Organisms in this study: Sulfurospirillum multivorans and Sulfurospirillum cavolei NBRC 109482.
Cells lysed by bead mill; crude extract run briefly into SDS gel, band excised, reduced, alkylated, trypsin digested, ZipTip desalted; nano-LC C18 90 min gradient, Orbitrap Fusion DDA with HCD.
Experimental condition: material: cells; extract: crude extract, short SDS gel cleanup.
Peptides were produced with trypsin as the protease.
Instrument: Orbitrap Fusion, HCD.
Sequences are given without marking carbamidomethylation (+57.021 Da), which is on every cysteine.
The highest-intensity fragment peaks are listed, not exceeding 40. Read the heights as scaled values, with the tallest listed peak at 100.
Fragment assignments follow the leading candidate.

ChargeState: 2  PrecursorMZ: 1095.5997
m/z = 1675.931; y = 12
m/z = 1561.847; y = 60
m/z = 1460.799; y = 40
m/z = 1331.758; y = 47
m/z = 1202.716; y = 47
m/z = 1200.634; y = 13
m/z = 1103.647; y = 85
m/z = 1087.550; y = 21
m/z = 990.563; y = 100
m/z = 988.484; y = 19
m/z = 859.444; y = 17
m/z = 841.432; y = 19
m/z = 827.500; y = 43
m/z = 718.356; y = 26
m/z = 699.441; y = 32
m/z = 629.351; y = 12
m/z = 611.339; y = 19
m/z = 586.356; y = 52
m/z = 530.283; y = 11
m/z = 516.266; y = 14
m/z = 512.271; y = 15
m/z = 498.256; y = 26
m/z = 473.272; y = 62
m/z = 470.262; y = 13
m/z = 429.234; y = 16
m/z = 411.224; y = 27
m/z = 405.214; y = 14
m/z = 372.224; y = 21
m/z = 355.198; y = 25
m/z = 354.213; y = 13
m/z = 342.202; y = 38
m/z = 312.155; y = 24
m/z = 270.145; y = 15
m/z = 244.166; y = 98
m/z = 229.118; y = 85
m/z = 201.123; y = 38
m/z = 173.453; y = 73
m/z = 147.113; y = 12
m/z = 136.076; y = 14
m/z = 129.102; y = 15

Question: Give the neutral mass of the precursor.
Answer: Multiplying (m/z − 1.00728) by 2 gives a neutral mass of 2189.185 Da.

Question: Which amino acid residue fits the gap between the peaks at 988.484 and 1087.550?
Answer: Between the peaks lies a gap of 99.066, matching valine (V), for which the residue mass is 99.068.

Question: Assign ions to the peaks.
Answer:
147.11 → y1
244.17 → y2
372.22 → y3
473.27 → y4
586.36 → y5
699.44 → y6
827.50 → y7
990.56 → y8
1103.65 → y9
1202.72 → y10
1331.76 → y11
1460.80 → y12
1561.85 → y13
229.12 → b2
342.20 → b3
429.23 → b4
516.27 → b5
629.35 → b6
859.44 → b8
988.48 → b9
1087.55 → b10
1200.63 → b11
129.10 → y1-H2O
354.21 → y3-H2O
355.20 → y3-NH3
411.22 → b4-H2O
498.26 → b5-H2O
611.34 → b6-H2O
841.43 → b8-H2O
201.12 → a2
405.21 → int. LYQ
136.08 → imm(Y)

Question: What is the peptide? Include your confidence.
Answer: VELSSLTEEVLYQILTQPK
Match probability: 0.99
Runners-up: none